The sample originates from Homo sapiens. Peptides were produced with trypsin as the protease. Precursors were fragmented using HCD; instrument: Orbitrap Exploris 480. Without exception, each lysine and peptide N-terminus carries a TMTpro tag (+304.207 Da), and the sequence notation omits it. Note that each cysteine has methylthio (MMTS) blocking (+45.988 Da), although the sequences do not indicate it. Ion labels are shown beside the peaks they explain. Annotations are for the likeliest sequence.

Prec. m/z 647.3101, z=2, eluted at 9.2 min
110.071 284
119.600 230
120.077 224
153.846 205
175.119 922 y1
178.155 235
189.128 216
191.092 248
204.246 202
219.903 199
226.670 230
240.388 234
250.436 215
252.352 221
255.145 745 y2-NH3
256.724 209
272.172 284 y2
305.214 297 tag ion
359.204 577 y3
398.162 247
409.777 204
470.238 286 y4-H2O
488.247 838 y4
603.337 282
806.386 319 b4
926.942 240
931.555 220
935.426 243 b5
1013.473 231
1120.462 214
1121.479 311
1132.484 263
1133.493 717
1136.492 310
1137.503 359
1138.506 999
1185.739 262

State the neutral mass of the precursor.
It comes to 1292.606 Da, via (m/z − 1.00728) × 2.

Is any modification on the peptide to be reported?
The answer is no.

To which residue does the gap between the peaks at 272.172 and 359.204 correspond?
Gap of 87.032 observed, consistent with residue mass 87.032 for serine (S).

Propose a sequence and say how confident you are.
{"QEEDESPR": "firm, 98%"}

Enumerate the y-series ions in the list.
y1, y2, y3 and y4.

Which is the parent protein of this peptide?
AP-1 complex subunit sigma-1A (AP1S1, P61966), residues 142 to 149.

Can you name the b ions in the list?
b4 and b5.

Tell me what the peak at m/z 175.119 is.
The ion y1 gives the peak at m/z 175.119; it corresponds to the last residue (R), charge 1+.